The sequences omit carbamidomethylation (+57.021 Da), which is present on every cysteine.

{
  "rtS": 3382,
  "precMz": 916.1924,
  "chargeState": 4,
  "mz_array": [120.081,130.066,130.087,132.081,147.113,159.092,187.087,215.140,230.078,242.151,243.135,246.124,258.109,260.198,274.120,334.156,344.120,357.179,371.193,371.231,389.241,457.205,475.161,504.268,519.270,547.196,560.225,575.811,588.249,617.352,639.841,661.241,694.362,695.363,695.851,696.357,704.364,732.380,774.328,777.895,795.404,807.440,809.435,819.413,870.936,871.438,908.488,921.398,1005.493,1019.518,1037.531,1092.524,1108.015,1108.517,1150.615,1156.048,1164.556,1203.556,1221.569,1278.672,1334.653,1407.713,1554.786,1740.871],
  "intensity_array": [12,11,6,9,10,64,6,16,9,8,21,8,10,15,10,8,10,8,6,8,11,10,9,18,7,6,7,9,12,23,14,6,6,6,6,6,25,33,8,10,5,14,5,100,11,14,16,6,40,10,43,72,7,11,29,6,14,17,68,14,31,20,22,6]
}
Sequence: IENISHLTELQEFWMNDNLLESWSDLDELK [0.99]
Mods: none | Calculated mass: 3660.7294 Da | Source protein: Protein phosphatase 1 regulatory subunit 7 (PPP1R7, Q15435) | Protein positions: 289-318 | Organism: Homo sapiens | Measured neutral mass: 3660.740 Da | Residues the ladder does not order: I1-E2, I4-L7, M15-N18
Identified fragments:
147.11: y1
260.20: y2
389.24: y3
504.27: y4
617.35: y5
732.38: y6
819.41: y7
1005.49: y8
1092.52: y9
1221.57: y10
1334.65: y11
243.14: b2
357.18: b3
807.44: b7
908.49: b8
1037.53: b9
519.27: b9 2+
1150.62: b10
575.81: b10 2+
1278.67: b11
639.84: b11 2+
1407.71: b12
704.36: b12 2+
1554.79: b13
777.90: b13 2+
1740.87: b14
870.94: b14 2+
1108.02: b18 2+
1164.56: b19 2+
130.09: y1-NH3
371.23: y3-H2O
1203.56: y10-H2O
1019.52: b9-H2O
695.36: b12-H2O 2+
695.85: b12-NH3 2+
1156.05: b19-NH3 2+
215.14: a2
230.08: internal ND
242.15: internal LQ
246.12: internal SW-CO
258.11: internal QE
274.12: internal SW
334.16: internal FW
344.12: internal NDN
371.19: internal ELQ
457.21: internal NDNL
475.16: internal MNDN
547.20: internal WMND
120.08: imm F
159.09: imm W
696.36: b12-NH3 2+ isotope
871.44: b14 2+ isotope
1108.52: b18 2+ isotope

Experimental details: Sample: Homo sapiens. Enzyme: trypsin. Which fragmentation method? HCD.